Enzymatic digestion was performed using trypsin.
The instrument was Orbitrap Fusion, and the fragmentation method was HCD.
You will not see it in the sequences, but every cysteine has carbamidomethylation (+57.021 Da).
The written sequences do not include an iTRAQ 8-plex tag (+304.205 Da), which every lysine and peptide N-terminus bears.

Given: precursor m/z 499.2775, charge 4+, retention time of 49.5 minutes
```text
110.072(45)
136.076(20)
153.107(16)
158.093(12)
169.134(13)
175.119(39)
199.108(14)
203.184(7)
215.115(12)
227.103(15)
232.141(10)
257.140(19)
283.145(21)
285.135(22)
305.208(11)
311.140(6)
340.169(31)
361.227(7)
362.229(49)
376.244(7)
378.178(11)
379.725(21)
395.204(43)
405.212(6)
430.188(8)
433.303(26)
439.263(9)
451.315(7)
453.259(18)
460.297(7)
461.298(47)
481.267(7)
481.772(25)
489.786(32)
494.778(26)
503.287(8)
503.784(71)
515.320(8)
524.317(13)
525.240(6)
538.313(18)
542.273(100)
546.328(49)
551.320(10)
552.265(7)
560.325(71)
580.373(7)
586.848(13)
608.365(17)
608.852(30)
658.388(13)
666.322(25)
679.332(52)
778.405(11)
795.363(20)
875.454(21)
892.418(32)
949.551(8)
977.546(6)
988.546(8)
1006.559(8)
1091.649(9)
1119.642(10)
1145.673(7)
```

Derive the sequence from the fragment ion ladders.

A neutral mass of 1993.081 Da follows from the precursor at m/z 499.2775 with charge 4+.

The y ions, taken from the C-terminus, build up from water plus a proton (19.018):
y1 175.119: +156.101 = R
y2 232.141: +57.022 = G
y3 395.204: +163.063 = Y
y4 542.273: +147.069 = F
y5 679.332: +137.059 = H
y6 778.405: +99.073 = V
y7 875.454: +97.049 = P
y8 988.546: +113.092 = L/I
Last y -> MH+ (whole peptide): 1005.54 = a gap (residues unknown)

From the N-terminus, the b series, with one proton (1.007) as its origin:
b1 376.244: +375.237 = A with the terminal +304.21
b? 1006.559: +630.315 = a gap (residues unknown)
b? 1119.642: +113.083 = L/I

Reading, N- to C-terminus: A{630.315}LPVHFYGR (unresolved stretches are given as masses). Leu and Ile weigh the same, so both are written L.

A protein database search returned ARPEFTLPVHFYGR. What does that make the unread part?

630.315 Da is RPEFT, whose residues add up to 630.313.
Peptide mass: 1993.084 Da (calculated).

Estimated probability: 0.99
Matched peaks:
110.072	immonium H
136.076	immonium Y
158.093	y1-NH3
175.119	y1
199.108	int. PE-CO
215.115	y2-NH3
227.103	int. PE
232.141	y2
257.140	int. HF-CO
283.145	int. FY-CO
285.135	int. HF
311.140	int. FY
340.169	y5^2
376.244	b1
378.178	y3-NH3
379.725	b4^2
395.204	y3
453.259	b5^2
494.778	y8^2
503.784	b6^2
515.320	b2-NH3
525.240	y4-NH3
542.273	y4
551.320	b7-H2O^2
560.325	b7^2
608.852	b8^2
658.388	b9^2
679.332	y5
778.405	y6
875.454	y7
988.546	y8
1006.559	b6
1091.649	a7
1119.642	b7